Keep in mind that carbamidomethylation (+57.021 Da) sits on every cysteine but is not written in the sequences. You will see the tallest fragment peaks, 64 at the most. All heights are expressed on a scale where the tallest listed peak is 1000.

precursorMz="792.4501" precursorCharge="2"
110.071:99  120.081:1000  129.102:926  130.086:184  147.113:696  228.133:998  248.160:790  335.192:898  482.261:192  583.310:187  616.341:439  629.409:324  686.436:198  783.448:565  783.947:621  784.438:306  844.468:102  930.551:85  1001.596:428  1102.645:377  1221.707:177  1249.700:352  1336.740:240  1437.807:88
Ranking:
#1 RVILFGPFATFSTK | secure, 99%
Precursor error: -0.9 ppm; Cleavages seen: 8 of 13; Protein: Probable malate:quinone oxidoreductase 2 (mqo2, Q88NF9); Residues whose order the peaks leave open: R1-F5, P7-F8
Marked peaks:
120.081  F immonium
129.102  y1-H2O+
130.086  y1-NH3+
147.113  y1+
248.160  y2+
335.192  y3+
482.261  y4+
583.310  y5+
616.341  b11-H2O++
629.409  b5+
686.436  b6+
783.448  p-H2O++
783.947  p-NH3++
930.551  b8+
1001.596  b9+
1102.645  b10+
1221.707  a11+
1249.700  b11+
1336.740  b12+
1437.807  b13+

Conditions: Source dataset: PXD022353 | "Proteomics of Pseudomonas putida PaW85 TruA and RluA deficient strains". The sample comes from Pseudomonas putida KT2440. The sample: strain: PaW85 (KT2440 isogenic); material: whole cells; genotype: wild type; medium: M9 glucose + casamino acids; time: mid-log phase. The protease used was trypsin. The instrument was LTQ Orbitrap XL.